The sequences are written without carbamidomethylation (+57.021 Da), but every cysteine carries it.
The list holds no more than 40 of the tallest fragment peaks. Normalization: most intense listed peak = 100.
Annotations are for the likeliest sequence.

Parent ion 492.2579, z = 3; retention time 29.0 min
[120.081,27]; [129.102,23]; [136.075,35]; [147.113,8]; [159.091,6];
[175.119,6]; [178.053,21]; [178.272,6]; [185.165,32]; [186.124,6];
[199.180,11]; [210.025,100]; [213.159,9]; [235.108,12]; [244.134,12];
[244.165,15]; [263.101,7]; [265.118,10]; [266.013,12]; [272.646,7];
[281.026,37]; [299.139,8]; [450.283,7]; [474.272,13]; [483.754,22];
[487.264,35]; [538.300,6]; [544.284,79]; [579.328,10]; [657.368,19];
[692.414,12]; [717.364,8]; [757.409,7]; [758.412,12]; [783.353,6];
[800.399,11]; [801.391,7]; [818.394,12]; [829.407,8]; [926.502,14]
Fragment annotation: 175.12 -> y1, 487.26 -> y4, 244.13 -> y4^2, 544.28 -> y5, 272.65 -> y5^2, 657.37 -> y6, 758.41 -> y7, 926.50 -> y9, 263.10 -> b2, 717.36 -> b7, 818.39 -> b8, 800.40 -> b8-18, 801.39 -> b8-17, 235.11 -> a2, 120.08 -> imm(F)
Possible sequences:
  FDGKTPATLGPNTR (0.99)
Modifications: none | Monoisotopic mass: 1473.7576 Da | Mass error: -3.9 ppm | Intensity explained: 38% | From protein: UDP-glucuronosyltransferase (Ugt2b36, Q3UEP4) | Location: 340-353 | Precursor neutral mass: 1473.752 Da | Residues whose order the peaks leave open: F1-D2, G3-T5, P6-A7, P11-T13

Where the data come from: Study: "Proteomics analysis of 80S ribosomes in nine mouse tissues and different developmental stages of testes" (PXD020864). Organism(s): Mus musculus. Sample details: material: liver; time: adult; extract: 80S ribosome (monosome) proteins. Protein cleavage by trypsin. Instrument and fragmentation method: Orbitrap Fusion Lumos, HCD.